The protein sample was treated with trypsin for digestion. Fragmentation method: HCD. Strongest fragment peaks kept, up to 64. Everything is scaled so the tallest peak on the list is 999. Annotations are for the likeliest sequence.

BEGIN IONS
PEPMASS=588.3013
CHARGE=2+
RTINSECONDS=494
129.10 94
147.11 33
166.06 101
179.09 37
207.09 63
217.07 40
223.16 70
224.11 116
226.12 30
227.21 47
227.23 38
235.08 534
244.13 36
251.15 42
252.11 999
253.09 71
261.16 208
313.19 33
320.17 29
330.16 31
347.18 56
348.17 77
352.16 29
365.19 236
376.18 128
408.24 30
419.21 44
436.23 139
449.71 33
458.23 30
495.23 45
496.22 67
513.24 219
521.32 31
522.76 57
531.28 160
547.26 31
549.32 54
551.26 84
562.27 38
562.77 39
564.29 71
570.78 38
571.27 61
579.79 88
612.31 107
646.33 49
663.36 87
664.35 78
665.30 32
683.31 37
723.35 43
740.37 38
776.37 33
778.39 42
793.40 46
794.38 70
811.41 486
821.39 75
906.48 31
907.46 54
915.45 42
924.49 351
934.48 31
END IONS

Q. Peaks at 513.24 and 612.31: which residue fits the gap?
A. Here the gap is 99.07, a match for valine (V) with its residue mass of 99.07.

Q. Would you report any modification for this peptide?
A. None to report.

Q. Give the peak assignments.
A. y1-H2O at 129.10; y1 at 147.11; int. HI-CO at 223.16; a2 at 224.11; b2-NH3 at 235.08; y2-NH3 at 244.13; int. HI at 251.15; b2 at 252.11; int. HD at 253.09; y2 at 261.16; int. IAQ at 313.19; b3-H2O at 347.18; b3-NH3 at 348.17; int. VHD at 352.16; b3 at 365.19; y3 at 376.18; a4 at 408.24; b4-NH3 at 419.21; b4 at 436.23; b8-NH3(2+) at 449.71; b8(2+) at 458.23; y4-H2O at 495.23; y4-NH3 at 496.22; y4 at 513.24; y9-NH3(2+) at 522.76; y9(2+) at 531.28; b5-NH3 at 547.26; b5 at 564.29; parent-NH3(2+) at 579.79; y5 at 612.31; b6-NH3 at 646.33; b6 at 663.36; y6-NH3 at 723.35; y6 at 740.37; y7-H2O at 793.40; y7-NH3 at 794.38; y7 at 811.41; y8-H2O at 906.48; y8-NH3 at 907.46; b8 at 915.45; y8 at 924.49

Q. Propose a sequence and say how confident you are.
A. NHIAQVHDNK, secure

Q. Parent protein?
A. Transcription factor IIIA (gtf3ab, F1R8L4), residues 89 to 98.

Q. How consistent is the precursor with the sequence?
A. The calculated m/z is 588.2994, so the error is +3.2 ppm.

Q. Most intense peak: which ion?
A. The ion observed at m/z 252.11 is b2. It represents the first 2 residues (NH), charge 1+.